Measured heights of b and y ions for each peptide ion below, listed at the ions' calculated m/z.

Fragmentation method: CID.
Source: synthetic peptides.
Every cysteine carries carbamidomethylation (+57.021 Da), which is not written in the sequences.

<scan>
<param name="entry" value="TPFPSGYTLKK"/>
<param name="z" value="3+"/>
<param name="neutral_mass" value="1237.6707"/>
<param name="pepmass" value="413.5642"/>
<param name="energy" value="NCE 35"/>
<mass>138.1075 147.1128 194.6496 199.1077 245.1734 275.2078 326.7050 346.1761 355.2158 388.2918 443.2289 447.2582 489.3395 520.7924 530.2609 546.7899 569.3188 587.2824 652.4028 709.4243 750.3457 796.4564 851.3934 893.5091 964.4775 1092.5724</mass>
<int>1 2 1 13 10 1 2 7 2 6 1 54 12 100 1 1 52 8 1 1 2 2 1 6 1 1</int>
<annotation>"y2^2" "y1" "y3^2" "b2" "y4^2" "y2" "y5^2" "b3" "y6^2" "y3" "b4" "y8^2" "y4" "y9^2" "b5" "b10^2" "y10^2" "b6" "y5" "y6" "b7" "y7" "b8" "y8" "b9" "b10"</annotation>
</scan>

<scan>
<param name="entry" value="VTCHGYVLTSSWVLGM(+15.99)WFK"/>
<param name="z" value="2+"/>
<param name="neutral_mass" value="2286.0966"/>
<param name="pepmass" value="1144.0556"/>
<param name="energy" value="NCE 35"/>
<mass>361.1540 480.2605 498.2129 516.2526 555.2344 585.2943 603.2846 627.2960 679.3341 684.3174 696.3243 718.2977 745.8585 785.4103 797.4014 802.4005 817.3661 866.9420 896.4698 904.4290 930.4502 963.9822 997.4686 1031.4979 1043.9976 1071.0028 1082.5492 1118.5299 1169.5812 1205.5619 1256.6133 1357.6609 1391.6412 1470.7450 1490.7097 1569.8134 1603.7937 1660.8152 1732.8767 1789.8982 1807.8506 1926.9572 1993.9299</mass>
<int>3 17 16 1 20 5 10 25 11 47 8 53 12 7 46 6 74 6 35 9 72 39 23 38 24 16 48 45 30 5 60 67 22 100 41 46 48 11 12 40 10 1 5</int>
<annotation>"b3" "y3" "b4" "b9^2" "b5" "y9^2" "b11^2" "y4" "y11^2" "y5" "b12^2" "b6" "b13^2" "y13^2" "y6" "b14^2" "b7" "y14^2" "y7" "b16^2" "b8" "y16^2" "b17^2" "b9" "y17^2" "b18^2" "y8" "b10" "y9" "b11" "y10" "y11" "b12" "y12" "b13" "y13" "b14" "b15" "y14" "y15" "b16" "y16" "b17"</annotation>
</scan>

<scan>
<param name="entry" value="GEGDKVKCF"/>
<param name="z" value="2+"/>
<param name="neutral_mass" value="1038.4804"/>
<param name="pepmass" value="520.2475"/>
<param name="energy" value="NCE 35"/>
<mass>166.0863 187.0713 244.0928 244.1110 277.1438 326.1169 341.1913 357.6927 359.1198 398.7047 427.2155 437.7080 454.2119 487.2147 491.7368 553.2803 586.2831 681.3752 714.3781 796.4022 853.4236 874.4088</mass>
<int>3 14 5 5 1 56 5 1 12 5 100 89 21 10 6 16 42 24 45 5 36 2</int>
<annotation>"y1" "b2" "b3" "b5^2" "y4^2" "y2" "y5^2" "b7^2" "b4" "y6^2" "y7^2" "b8^2" "y3" "b5" "y8^2" "y4" "b6" "y5" "b7" "y6" "y7" "b8"</annotation>
</scan>

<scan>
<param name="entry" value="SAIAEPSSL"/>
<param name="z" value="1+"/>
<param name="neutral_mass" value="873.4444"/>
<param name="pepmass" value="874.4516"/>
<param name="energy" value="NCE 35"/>
<mass>272.1605 306.1660 343.1976 403.2187 472.2402 532.2613 569.2930 603.2985 656.3250 716.3825 743.3570 787.4196</mass>
<int>2 2 1 100 16 9 2 9 6 8 26 1</int>
<annotation>"b3" "y3" "b4" "y4" "b5" "y5" "b6" "y6" "b7" "y7" "b8" "y8"</annotation>
</scan>

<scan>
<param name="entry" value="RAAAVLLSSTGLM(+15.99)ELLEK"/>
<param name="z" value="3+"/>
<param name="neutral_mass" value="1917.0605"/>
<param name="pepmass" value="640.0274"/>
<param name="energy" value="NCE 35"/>
<mass>195.1234 228.1455 235.1477 276.1554 291.6897 299.1826 316.1867 348.2318 370.2197 389.2395 391.7478 435.2638 446.2464 469.2881 474.7572 485.7876 502.3235 514.2984 525.2810 568.7970 570.8404 582.3722 612.3130 631.3661 644.3581 695.4563 708.8794 725.3971 765.4214 774.9313 778.4015 782.4883 810.4498 821.9634 845.9684 869.5203 881.4870 886.4847 891.4856 948.5070 970.5680 1027.5895 1049.5547 1136.5868 1140.6736 1223.6188 1449.7869</mass>
<int>1 1 1 17 3 1 1 20 1 53 27 3 5 9 5 4 11 12 13 16 20 34 35 44 3 22 32 4 100 9 23 22 6 33 14 7 3 100 16 44 3 6 13 8 2 5 1</int>
<annotation>"y3^2" "b2" "b5^2" "y2" "b6^2" "b3" "y5^2" "b7^2" "b4" "y3" "b8^2" "b9^2" "y7^2" "b5" "y8^2" "b10^2" "y4" "b11^2" "y9^2" "y10^2" "b12^2" "b6" "y11^2" "y5" "b13^2" "b7" "b14^2" "y13^2" "b15^2" "y14^2" "y6" "b8" "y15^2" "b16^2" "y16^2" "b9" "y17^2" "b17^2" "y7" "y8" "b10" "b11" "y9" "y10" "b12" "y11" "y13"</annotation>
</scan>

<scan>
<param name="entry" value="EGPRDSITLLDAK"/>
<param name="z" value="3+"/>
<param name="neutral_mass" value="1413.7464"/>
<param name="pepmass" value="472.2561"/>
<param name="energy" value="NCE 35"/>
<mass>147.1128 167.0921 187.0713 218.1499 223.6341 278.1297 280.1761 284.1241 321.6457 330.7000 333.1768 378.1878 387.2420 428.7116 440.2252 446.2609 485.2536 488.2715 541.7957 555.2521 559.3450 566.3220 599.3091 614.8484 634.8277 642.2842 643.3591 660.3926 755.3682 773.4767 856.4159 860.5088 969.5000</mass>
<int>1 1 6 13 1 2 7 4 3 48 10 16 5 10 1 53 4 1 2 3 39 1 17 3 2 4 2 100 9 2 2 1 1</int>
<annotation>"y1" "y3^2" "b2" "y2" "y4^2" "b5^2" "y5^2" "b3" "b6^2" "y6^2" "y3" "b7^2" "y7^2" "b8^2" "b4" "y4" "b9^2" "y9^2" "b10^2" "b5" "y5" "y10^2" "b11^2" "y11^2" "b12^2" "b6" "y12^2" "y6" "b7" "y7" "b8" "y8" "b9"</annotation>
</scan>

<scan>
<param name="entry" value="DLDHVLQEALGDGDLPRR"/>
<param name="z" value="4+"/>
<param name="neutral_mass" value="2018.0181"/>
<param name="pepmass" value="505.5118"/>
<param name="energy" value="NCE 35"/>
<mass>166.1137 175.1190 181.1238 219.4661 229.1183 241.1057 271.1821 276.8156 328.6956 331.2201 333.5174 344.1452 347.1819 357.1965 357.2063 400.2107 411.2112 414.7198 428.2728 442.8969 443.2305 475.7325 481.2041 499.7725 511.2511 513.6144 535.2911 541.3569 559.3007 567.7931 580.2725 596.3038 597.6430 599.8124 653.8173 656.3839 663.8417 682.3281 693.3566 720.3837 739.8416 796.3835 821.4152 828.4323 838.4474 885.4537 922.9605 950.4578 952.5029 1021.4949 1134.5790</mass>
<int>1 1 1 1 2 1 7 1 1 1 8 1 2 7 7 2 12 7 1 2 100 27 2 50 13 1 21 5 6 36 1 6 9 24 1 1 3 1 7 1 1 1 3 1 1 1 1 2 1 8 1</int>
<annotation>"y2^2" "y1" "y4^3" "y5^3" "b2" "b4^2" "y4^2" "y7^3" "y5^2" "y2" "y9^3" "b3" "b6^2" "y10^3" "y6^2" "y11^3" "b7^2" "y7^2" "y3" "y12^3" "y8^2" "b8^2" "b4" "y9^2" "b9^2" "y14^3" "y10^2" "y4" "y15^3" "b10^2" "b5" "b11^2" "y16^3" "y11^2" "b12^2" "y5" "y12^2" "b13^2" "b6" "y13^2" "b14^2" "b15^2" "b7" "y7" "y15^2" "y8" "b17^2" "b8" "y17^2" "b9" "b10"</annotation>
</scan>

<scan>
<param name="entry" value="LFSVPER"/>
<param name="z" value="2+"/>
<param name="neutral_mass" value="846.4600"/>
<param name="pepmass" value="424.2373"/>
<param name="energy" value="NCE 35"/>
<mass>175.1190 250.6450 261.1598 294.1610 304.1616 348.1918 367.6952 401.2143 447.2602 500.2827 544.3130 587.3148 673.3555 734.3832</mass>
<int>1 1 47 1 1 4 19 29 5 5 1 100 1 3</int>
<annotation>"y1" "y4^2" "b2" "y5^2" "y2" "b3" "y6^2" "y3" "b4" "y4" "b5" "y5" "b6" "y6"</annotation>
</scan>

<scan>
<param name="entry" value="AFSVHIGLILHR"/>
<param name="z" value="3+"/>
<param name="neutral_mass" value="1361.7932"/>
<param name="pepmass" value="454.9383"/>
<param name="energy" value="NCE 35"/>
<mass>175.1190 213.1346 219.1128 269.6766 306.1448 312.1779 326.2187 328.1818 354.7294 405.2133 411.2714 425.2619 469.7766 479.8009 526.3186 529.3351 538.3460 542.2722 572.8511 594.8480 646.3853 651.4301 655.3562 708.4515 712.3777 821.5356 825.4617 938.5458 958.5945 1051.6299</mass>
<int>3 2 6 1 1 8 2 1 1 1 5 8 2 5 1 7 4 1 100 2 7 1 1 2 1 1 2 1 1 1</int>
<annotation>"y1" "y3^2" "b2" "y4^2" "b3" "y2" "y5^2" "b6^2" "y6^2" "b4" "y7^2" "y3" "b9^2" "y8^2" "b10^2" "y9^2" "y4" "b5" "y10^2" "b11^2" "y11^2" "y5" "b6" "y6" "b7" "y7" "b8" "b9" "y8" "b10"</annotation>
</scan>

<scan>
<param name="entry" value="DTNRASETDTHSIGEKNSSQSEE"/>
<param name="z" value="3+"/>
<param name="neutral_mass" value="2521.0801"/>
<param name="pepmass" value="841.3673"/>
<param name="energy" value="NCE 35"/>
<mass>244.1166 277.1030 279.6352 323.1512 331.1248 364.1351 438.1963 454.7014 487.2259 492.1936 519.2227 546.2336 558.2631 579.2256 604.2755 614.7631 645.2951 647.7915 658.2791 666.2577 714.8211 716.3210 743.3318 766.8448 774.3376 807.8531 871.9006 875.3854 908.3956 928.9221 939.4034 972.4381 990.4123 1015.9541 1018.4380 1037.4382 1079.9834 1091.4600 1094.4596 1096.4885 1123.4994 1153.5100 1188.0208 1204.0338 1207.5437 1228.5189 1294.5757 1315.5509 1428.6350 1431.6346 1485.6565 1532.6824 1614.6990</mass>
<int>1 2 1 1 1 5 1 1 3 4 1 2 2 6 1 31 2 1 59 3 26 12 38 65 28 55 18 16 12 10 1 22 100 15 6 9 63 22 52 4 20 2 9 1 21 6 21 2 4 1 1 1 1</int>
<annotation>"b4^2" "y2" "b5^2" "b6^2" "b3" "y3" "b8^2" "y8^2" "b4" "y4" "y9^2" "b10^2" "b5" "y5" "y11^2" "b11^2" "b6" "y12^2" "b12^2" "y6" "b13^2" "y13^2" "b14^2" "y14^2" "b7" "b15^2" "b16^2" "b8" "y8" "b17^2" "y17^2" "b18^2" "b9" "b19^2" "y19^2" "y9" "b20^2" "b10" "y10" "y20^2" "b21^2" "y21^2" "b22^2" "y22^2" "y11" "b11" "y12" "b12" "b13" "y13" "b14" "y14" "b15"</annotation>
</scan>

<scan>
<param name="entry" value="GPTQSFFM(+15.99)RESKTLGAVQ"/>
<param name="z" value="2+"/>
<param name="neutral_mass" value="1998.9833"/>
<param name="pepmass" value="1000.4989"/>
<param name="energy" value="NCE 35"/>
<mass>317.1819 374.2034 384.1878 471.2198 487.2875 588.3351 599.2715 618.2882 618.3243 642.7875 706.8350 716.4301 757.3588 765.3566 765.3927 803.4622 808.9087 813.9009 842.4116 872.9380 877.9302 912.3920 923.4618 927.4644 932.5048 971.9882 1068.4932 1088.6058 1197.5358 1235.6412 1284.5677 1382.7097 1412.6627 1513.7104 1529.7781 1616.8101 1626.7944 1683.8159 1754.8530</mass>
<int>1 1 2 4 4 5 3 1 1 1 11 5 6 3 3 8 3 21 10 8 32 4 7 100 8 13 4 3 16 7 26 3 24 6 5 2 4 1 5</int>
<annotation>"y3" "y4" "b4" "b5" "y5" "y6" "b10^2" "b6" "y11^2" "b11^2" "b12^2" "y7" "b13^2" "b7" "y13^2" "y8" "y14^2" "b14^2" "b15^2" "y15^2" "b16^2" "b8" "y16^2" "b17^2" "y9" "y17^2" "b9" "y10" "b10" "y11" "b11" "y12" "b12" "b13" "y13" "y14" "b14" "b15" "b16"</annotation>
</scan>

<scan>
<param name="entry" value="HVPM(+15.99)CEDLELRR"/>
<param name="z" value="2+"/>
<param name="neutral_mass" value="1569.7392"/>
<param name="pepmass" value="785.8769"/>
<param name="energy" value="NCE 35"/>
<mass>237.1346 331.2201 334.1874 385.6516 401.2325 443.1651 444.3041 481.2228 499.7072 564.2285 573.3467 620.7704 641.2534 667.8132 686.4308 717.3474 770.2960 801.4577 885.3229 930.5003 998.4070 1090.5310 1127.4496 1240.5337 1334.6191 1396.6348 1433.6875</mass>
<int>7 2 1 2 3 6 17 5 8 5 5 5 8 100 93 12 16 7 37 2 1 2 6 2 18 11 1</int>
<annotation>"b2" "y2" "b3" "b6^2" "y6^2" "b7^2" "y3" "b4" "b8^2" "b9^2" "y4" "b10^2" "b5" "y10^2" "y5" "y11^2" "b6" "y6" "b7" "y7" "b8" "y8" "b9" "b10" "y10" "b11" "y11"</annotation>
</scan>

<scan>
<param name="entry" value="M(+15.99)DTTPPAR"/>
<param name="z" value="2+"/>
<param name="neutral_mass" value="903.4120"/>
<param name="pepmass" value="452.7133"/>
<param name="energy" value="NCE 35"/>
<mass>175.1190 220.6344 246.1561 263.0696 271.1583 343.2088 364.1173 379.1956 440.2616 465.1650 541.3093 562.2177 642.3569 659.2705 730.3076 757.3839</mass>
<int>20 5 12 42 4 17 22 3 100 14 43 12 30 7 10 8</int>
<annotation>"y1" "y4^2" "y2" "b2" "y5^2" "y3" "b3" "y7^2" "y4" "b4" "y5" "b5" "y6" "b6" "b7" "y7"</annotation>
</scan>

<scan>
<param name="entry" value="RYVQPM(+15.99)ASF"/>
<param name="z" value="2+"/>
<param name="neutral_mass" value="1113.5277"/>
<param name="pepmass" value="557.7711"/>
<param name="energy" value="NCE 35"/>
<mass>166.0863 253.1183 320.1717 324.1554 396.1971 419.2401 431.7156 471.1908 475.2317 547.2987 568.2436 644.3515 696.3021 791.3868 795.3705 862.4240 949.4560</mass>
<int>5 14 1 4 3 12 9 1 100 77 67 1 10 12 1 25 16</int>
<annotation>"y1" "y2" "b2" "y3" "b6^2" "b3" "b7^2" "y4" "b8^2" "b4" "y5" "b5" "y6" "b6" "y7" "b7" "b8"</annotation>
</scan>